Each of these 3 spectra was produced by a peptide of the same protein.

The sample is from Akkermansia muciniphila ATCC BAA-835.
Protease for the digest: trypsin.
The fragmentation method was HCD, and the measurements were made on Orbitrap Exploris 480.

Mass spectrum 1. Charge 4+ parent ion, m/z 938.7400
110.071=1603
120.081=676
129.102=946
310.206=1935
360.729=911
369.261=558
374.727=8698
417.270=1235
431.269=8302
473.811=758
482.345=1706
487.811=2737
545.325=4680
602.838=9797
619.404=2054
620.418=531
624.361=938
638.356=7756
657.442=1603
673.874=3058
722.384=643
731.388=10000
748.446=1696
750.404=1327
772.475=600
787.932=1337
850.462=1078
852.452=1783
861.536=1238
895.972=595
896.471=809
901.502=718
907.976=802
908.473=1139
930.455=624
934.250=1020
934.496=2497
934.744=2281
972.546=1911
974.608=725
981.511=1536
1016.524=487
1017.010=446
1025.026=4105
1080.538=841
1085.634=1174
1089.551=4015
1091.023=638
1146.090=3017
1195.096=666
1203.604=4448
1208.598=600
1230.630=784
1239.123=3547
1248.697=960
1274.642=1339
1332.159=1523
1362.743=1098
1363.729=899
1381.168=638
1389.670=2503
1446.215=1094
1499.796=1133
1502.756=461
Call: RVILHELLDDAADLESFDTVHNYIAEDQIIRK
Conf.: confident
Could also be: -
Ions assigned:
H immonium 110.071
b2-NH3^2 120.081
y1-H2O 129.102
b5^2 310.206
b3 369.261
b6^2 374.727
b7^2 431.269
b4 482.345
b8^2 487.811
b9^2 545.325
b10^2 602.838
b5 619.404
b11^2 638.356
y5 657.442
b12^2 673.874
b13-H2O^2 722.384
b13^2 731.388
b6 748.446
y12^2 750.404
y6 772.475
b14^2 787.932
y14^2 850.462
b15^2 852.452
b7 861.536
b16^2 895.972
b16^2 iso1 896.471
y7 901.502
y15^2 907.976
y15^2 iso1 908.473
y8 972.546
b8 974.608
y16^2 981.511
y17-NH3^2 1016.524
y17^2 1025.026
y18-H2O^2 1080.538
y9 1085.634
y18^2 1089.551
y19^2 1146.090
y20-NH3^2 1195.096
y20^2 1203.604
y21^2 1239.123
y10 1248.697
y22^2 1274.642
y23^2 1332.159
y11 1362.743
y24-NH3^2 1381.168
y24^2 1389.670
y25^2 1446.215
y12 1499.796
y26^2 1502.756

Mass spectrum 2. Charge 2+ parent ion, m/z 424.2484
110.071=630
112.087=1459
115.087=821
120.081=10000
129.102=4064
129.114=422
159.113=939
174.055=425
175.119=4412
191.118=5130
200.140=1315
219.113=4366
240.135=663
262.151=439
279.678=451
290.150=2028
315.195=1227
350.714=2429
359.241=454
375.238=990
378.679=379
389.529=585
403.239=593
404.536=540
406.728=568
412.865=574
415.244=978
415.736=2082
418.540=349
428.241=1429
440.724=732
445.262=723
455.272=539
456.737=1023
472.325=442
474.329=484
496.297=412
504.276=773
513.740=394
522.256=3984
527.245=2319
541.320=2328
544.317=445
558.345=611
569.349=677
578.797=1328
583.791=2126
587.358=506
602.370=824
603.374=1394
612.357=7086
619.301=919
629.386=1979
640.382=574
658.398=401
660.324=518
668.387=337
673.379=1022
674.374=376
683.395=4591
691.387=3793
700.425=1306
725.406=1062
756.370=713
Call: FAALNRR
Conf.: confident
Could also be: -
Ions assigned:
R-NH3 immonium 112.087
F immonium 120.081
R immonium 129.114
y1 175.119
a2 191.118
b2 219.113
a3 262.151
y4^2 279.678
b3 290.150
y5^2 315.195
y6^2 350.714
a4 375.238
b4 403.239
precursor-H2O^2 415.244
precursor-NH3^2 415.736
y3-NH3 428.241
y3 445.262
ALNR internal 455.272
y4-NH3 541.320
y4 558.345
y5-NH3 612.357
y5 629.386
b6 673.379
y6-NH3 683.395
y6 700.425

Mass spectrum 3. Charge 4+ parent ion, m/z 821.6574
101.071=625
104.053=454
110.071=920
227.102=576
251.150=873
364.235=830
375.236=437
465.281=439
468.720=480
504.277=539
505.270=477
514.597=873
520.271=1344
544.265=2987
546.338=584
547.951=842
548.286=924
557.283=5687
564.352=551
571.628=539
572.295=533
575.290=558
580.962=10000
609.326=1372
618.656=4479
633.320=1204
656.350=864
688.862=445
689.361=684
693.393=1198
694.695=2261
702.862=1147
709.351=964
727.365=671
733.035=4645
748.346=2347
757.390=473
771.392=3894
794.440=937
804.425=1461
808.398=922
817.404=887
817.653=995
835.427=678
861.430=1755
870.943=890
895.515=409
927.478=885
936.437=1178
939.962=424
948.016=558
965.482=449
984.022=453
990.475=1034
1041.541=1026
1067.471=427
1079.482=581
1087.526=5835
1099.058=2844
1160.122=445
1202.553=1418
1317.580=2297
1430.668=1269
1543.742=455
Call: ERVPSGMHARPSVHQALLDDPELDEEISR
Conf.: confident
Could also be: -
Ions assigned:
Q immonium 101.071
M immonium 104.053
H immonium 110.071
PE internal 227.102
y3 375.236
y4 504.277
b14^3 514.597
y9^2 544.265
b15^3 557.283
b16^3 580.962
b17^3 618.656
y5 633.320
b18^3 656.350
b19^3 694.695
b13^2 702.862
b20^3 733.035
y6 748.346
b14^2 771.392
b22^3 808.398
precursor-NH3^4 817.404
precursor-NH3^4 iso1 817.653
b15^2 835.427
y7 861.430
b16^2 870.943
b17^2 927.478
b18^2 984.022
y8 990.475
b19^2 1041.541
y9 1087.526
b20^2 1099.058
y10 1202.553
y11 1317.580
y12 1430.668
y13 1543.742

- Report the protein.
  3'-phosphate/5'-hydroxy nucleic acid ligase (Amuc_0909, B2UQK6).

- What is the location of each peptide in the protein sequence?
  ERVPSGMHARPSVHQALLDDPELDEEISR (98-126), FAALNRR (222-228), RVILHELLDDAADLESFDTVHNYIAEDQIIRK (228-259).

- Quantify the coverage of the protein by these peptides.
  The peptides include 67 of the 371 residues of the protein (18%).